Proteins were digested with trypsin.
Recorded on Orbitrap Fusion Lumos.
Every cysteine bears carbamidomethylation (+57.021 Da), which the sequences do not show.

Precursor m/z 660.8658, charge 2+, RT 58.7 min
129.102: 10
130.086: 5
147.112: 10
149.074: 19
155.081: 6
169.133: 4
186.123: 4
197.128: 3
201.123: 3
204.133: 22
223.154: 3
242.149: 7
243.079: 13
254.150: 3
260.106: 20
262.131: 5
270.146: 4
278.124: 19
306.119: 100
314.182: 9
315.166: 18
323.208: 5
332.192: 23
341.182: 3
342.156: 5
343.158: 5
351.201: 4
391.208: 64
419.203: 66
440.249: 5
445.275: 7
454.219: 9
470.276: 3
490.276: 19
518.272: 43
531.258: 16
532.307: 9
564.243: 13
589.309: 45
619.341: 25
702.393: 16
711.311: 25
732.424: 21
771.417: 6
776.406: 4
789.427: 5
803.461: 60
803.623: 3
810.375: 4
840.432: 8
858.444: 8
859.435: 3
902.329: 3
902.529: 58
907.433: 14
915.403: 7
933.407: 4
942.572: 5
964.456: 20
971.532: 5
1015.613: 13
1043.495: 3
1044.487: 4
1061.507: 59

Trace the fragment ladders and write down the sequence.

Precursor at m/z 660.8658 and 2+, hence neutral mass 1319.717 Da.

y fragments, read from the C-terminus, starting with one water and one proton (19.018):
y1 147.112: +128.094 = K
y2 204.133: +57.021 = G
y3 332.192: +128.059 = Q
y4 445.275: +113.083 = L/I
y5 532.307: +87.032 = S
y6 619.341: +87.034 = S
y7 732.424: +113.083 = L/I
y8 803.461: +71.037 = A
y9 902.529: +99.068 = V
y10 1015.613: +113.084 = L/I
The gap from the last y ion to the whole peptide (MH+) is 305.11, which corresponds to an unread stretch

b series, N-terminal end first, starting from the mass of a proton (1.007):
b? 306.119: +305.112 = an unread stretch
b? 419.203: +113.084 = L/I
b? 518.272: +99.069 = V
b? 589.309: +71.037 = A
b? 702.393: +113.084 = L/I
b? 789.427: +87.034 = S

Sequence with mass gaps: [305.112]LVALSSLQGK. L = Leu or Ile.

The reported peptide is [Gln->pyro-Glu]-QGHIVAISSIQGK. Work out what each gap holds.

Gap 305.112 -> [Gln->pyro-Glu]-QGH (305.112)
The whole peptide comes to 1319.720 Da, against 1319.717 measured.

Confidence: confident
Fragment matches: 129.102 = y1-18, 130.086 = y1-17, 147.112 = y1, 186.123 = y2-18, 201.123 = IS internal, 204.133 = y2, 242.149 = IQ internal, 278.124 = a3, 306.119 = b3, 314.182 = y3-18, 315.166 = y3-17, 332.192 = y3, 391.208 = a4, 419.203 = b4, 445.275 = y4, 490.276 = a5, 518.272 = b5, 532.307 = y5, 589.309 = b6, 619.341 = y6, 702.393 = b7, 732.424 = y7, 771.417 = b8-18, 789.427 = b8, 803.461 = y8, 858.444 = b9-18, 859.435 = b9-17, 902.529 = y9, 971.532 = b10-18, 1015.613 = y10
Probable co-eluting peptide: MQPGPVFGNMDK (2+), giving 260.106 = b2, 564.243 = y5, 711.311 = y6, 810.375 = y7, 907.433 = y8, 964.456 = y9, 1061.507 = y10